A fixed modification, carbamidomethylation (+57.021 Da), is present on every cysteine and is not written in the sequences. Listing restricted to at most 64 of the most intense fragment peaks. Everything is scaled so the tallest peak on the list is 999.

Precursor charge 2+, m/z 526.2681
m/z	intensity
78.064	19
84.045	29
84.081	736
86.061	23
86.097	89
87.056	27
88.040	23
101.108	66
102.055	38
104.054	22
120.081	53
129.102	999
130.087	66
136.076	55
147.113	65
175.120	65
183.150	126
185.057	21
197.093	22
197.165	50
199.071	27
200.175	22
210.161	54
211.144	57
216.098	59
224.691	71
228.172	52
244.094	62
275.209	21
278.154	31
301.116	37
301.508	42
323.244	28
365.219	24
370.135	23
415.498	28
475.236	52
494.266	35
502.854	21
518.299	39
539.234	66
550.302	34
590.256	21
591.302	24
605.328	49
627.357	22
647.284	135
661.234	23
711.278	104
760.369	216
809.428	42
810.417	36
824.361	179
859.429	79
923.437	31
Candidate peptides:
1. KVIGDNM[Oxidation]MK (confidence 95%)
Modified residues: oxidation on M7 | Theoretical neutral mass: 1050.5202 Da | Error: +1.4 ppm | Organism: Streptomyces peucetius | Measured neutral mass: 1050.522 Da | Order taken from the database: G4-D5, N6-M7
Fragment matches:
  129.10 y(1)-H2O
  84.08 Imm-K-NH3
  760.37 y(7)-CH4SO
  824.36 y(7)
  647.28 y(6)-CH4SO
  711.28 y(6)
  86.10 Imm-L/I
  130.09 y(1)-NH3
  539.23 y(4)
  101.11 a(1)
  147.11 y(1)
  211.14 b(2)-NH3
  210.16 b(2)-H2O
  228.17 b(2)
  475.24 y(4)-CH4SO
  923.44 y(8)
  278.15 y(2)
  323.24 b(3)-H2O
  87.06 Imm-N
  88.04 Imm-D
  200.18 a(2)
  104.05 Imm-M

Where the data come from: The sample was taken from Streptomyces peucetius subsp. caesius. The sample was digested using trypsin. Fragmentation was carried out by HCD, with Q Exactive HF as the instrument.